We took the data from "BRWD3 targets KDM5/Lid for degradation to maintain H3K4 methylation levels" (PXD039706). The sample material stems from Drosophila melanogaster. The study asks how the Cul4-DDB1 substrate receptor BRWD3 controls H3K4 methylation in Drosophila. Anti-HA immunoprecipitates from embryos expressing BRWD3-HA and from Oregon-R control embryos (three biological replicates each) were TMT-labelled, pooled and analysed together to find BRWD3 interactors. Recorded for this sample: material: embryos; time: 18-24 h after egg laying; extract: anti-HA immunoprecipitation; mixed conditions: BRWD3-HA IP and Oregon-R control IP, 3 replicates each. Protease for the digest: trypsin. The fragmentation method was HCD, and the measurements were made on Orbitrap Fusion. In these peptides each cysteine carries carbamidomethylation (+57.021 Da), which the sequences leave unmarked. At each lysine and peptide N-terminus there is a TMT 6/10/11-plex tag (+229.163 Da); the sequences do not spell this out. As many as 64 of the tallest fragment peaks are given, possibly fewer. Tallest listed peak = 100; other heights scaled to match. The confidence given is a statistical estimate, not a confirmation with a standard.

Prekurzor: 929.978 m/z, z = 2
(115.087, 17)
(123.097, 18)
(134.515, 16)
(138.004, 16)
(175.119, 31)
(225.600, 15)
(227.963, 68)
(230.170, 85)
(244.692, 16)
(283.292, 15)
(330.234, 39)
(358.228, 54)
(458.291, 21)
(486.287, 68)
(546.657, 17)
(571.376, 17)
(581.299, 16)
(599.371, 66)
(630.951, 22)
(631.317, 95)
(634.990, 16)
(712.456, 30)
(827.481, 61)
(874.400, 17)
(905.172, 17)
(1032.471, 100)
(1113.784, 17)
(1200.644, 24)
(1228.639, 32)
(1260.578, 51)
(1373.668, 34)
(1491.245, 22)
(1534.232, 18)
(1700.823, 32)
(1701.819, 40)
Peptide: QQLLDSAGGEPSASNR (very strong, 99%)
Mods: only the fixed ones | Molecular formula: C73[13C]4H128N23[15N]O29 | Source protein: Nuclear migration protein nudC (nudC, Q9VVA6) | Protein positions: 123-138 | Observed mass: 1857.941 Da
Fragment ions: 1032.471 y11, 631.317 y6, 230.170 whole tag, 486.287 b2, 599.371 b3, 827.481 b5, 358.228 b1, 1260.578 y13, 330.234 a1, 1373.668 y14, 1228.639 b10, 175.119 y1, 712.456 b4, 1200.644 a10, 458.291 a2, 874.400 y9, 571.376 a3